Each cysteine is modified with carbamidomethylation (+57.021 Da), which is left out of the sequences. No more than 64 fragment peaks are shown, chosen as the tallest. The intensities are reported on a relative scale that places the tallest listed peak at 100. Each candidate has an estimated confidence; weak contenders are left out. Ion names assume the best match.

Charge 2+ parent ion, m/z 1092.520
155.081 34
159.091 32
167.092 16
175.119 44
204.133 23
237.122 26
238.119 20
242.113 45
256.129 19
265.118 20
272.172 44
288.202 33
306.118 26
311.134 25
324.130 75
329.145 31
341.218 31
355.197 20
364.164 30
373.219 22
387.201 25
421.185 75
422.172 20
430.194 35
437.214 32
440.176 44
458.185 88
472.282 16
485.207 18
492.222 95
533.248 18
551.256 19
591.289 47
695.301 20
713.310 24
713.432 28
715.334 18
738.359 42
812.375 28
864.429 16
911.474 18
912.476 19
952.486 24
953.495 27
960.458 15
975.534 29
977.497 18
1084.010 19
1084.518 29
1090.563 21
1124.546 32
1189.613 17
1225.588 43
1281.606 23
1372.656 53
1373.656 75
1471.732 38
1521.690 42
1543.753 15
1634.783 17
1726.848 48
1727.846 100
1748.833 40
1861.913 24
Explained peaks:
- b2, 155.081
- y2, 204.133
- PSA-H2O internal, 238.119
- b3, 242.113
- PSA internal, 256.129
- b4-H2O, 311.134
- b4, 329.145
- PSAV internal, 355.197
- y3, 364.164
- y4, 421.185
- a5, 430.194
- b5-H2O, 440.176
- b5, 458.185
- y5, 492.222
- y6, 591.289
- b8-H2O, 695.301
- b8, 713.310
- y7, 738.359
- b9, 812.375
- y9, 952.486
- y9 iso1, 953.495
- parent-NH3++, 1084.010
- parent-NH3++ iso1, 1084.518
- y11, 1124.546
- y12, 1225.588
- y13, 1372.656
- y13 iso1, 1373.656
- y14, 1471.732
- y17, 1726.848
Assignment: PGSSEPSAVFTGDTLFVAGCGK
Estimated confidence: 99%
Chemical formula: C95H146N24O33S
Cleavages seen: 15 of 21
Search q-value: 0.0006
From protein: Hydroxyacylglutathione hydrolase, mitochondrial (Hagh, Q99KB8)
Measured neutral mass: 2183.025 Da
Residues the ladder does not order: P1-G2, P6-A8, G12-D13, T14-L15, G21-K22

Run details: Species of origin: Mus musculus. Conditions of this sample: genotype: wild type. The protease used was trypsin. Fragmentation was carried out by HCD, with Q Exactive Plus as the instrument.